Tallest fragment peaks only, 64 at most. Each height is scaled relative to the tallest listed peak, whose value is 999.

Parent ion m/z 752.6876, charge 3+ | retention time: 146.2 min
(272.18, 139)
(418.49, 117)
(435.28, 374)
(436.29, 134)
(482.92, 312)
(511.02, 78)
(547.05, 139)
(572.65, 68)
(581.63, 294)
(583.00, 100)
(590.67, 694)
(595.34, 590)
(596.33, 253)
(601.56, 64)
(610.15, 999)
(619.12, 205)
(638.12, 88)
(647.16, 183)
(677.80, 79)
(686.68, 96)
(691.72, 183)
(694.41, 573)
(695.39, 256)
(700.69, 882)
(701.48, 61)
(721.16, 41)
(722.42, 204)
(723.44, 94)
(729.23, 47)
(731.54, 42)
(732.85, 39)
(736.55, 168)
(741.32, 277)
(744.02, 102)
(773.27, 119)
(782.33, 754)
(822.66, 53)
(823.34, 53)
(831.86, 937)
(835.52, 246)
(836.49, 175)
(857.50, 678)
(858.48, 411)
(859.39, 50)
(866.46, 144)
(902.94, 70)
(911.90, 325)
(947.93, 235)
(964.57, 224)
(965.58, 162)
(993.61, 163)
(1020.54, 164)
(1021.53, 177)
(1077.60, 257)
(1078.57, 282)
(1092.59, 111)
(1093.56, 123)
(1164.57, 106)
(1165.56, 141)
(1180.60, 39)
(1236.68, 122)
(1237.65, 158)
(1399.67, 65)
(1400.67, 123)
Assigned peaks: y2 at 272.18, y3 at 435.28, y4 at 595.34, y5 at 694.41, y6 at 857.50, y7 at 1020.54, y7^2+ at 511.02, y8 at 1077.60, y9 at 1164.57, y9^2+ at 583.00, y10^2+ at 647.16, b4 at 722.42, b5 at 835.52, b6 at 964.57, b6^2+ at 482.92, b7 at 1092.59, b7^2+ at 547.05, b8^2+ at 590.67, b9 at 1236.68, b9^2+ at 619.12, b10 at 1399.67, b10^2+ at 700.69, b11^2+ at 782.33, b12^2+ at 831.86, b13^2+ at 911.90, b9-H2O^2+ at 610.15, b12-H2O^2+ at 822.66, y3 M+1 at 436.29, y4 M+1 at 596.33, y5 M+1 at 695.39, b4 M+1 at 723.44, y6 M+1 at 858.48, b6 M+1 at 965.58
Candidate sequences:
* [+229.1629]-EFSELEQSGYYVC[+57.0215]YPR 99%
Molecular formula: C99[13C]4H147N22[15N]O32S; Precursor error: +0.1 ppm; Observed mass: 2255.041 Da

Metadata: The biological source of the sample is Homo sapiens. Sample details: run type: fraction series; strain: Jurkat; material: cells; health: T-cell acute lymphoblastic leukemia cell line; time: 4 hours; tmt channels: vehicle (DMSO) x3, ALV1 1 µM, ALV2 1 µM; fraction: 19. Cleavage enzyme: trypsin. MS/MS on Orbitrap Fusion Lumos, fragmentation by CID. The fragment scans are low resolution (about ±0.5 m/z).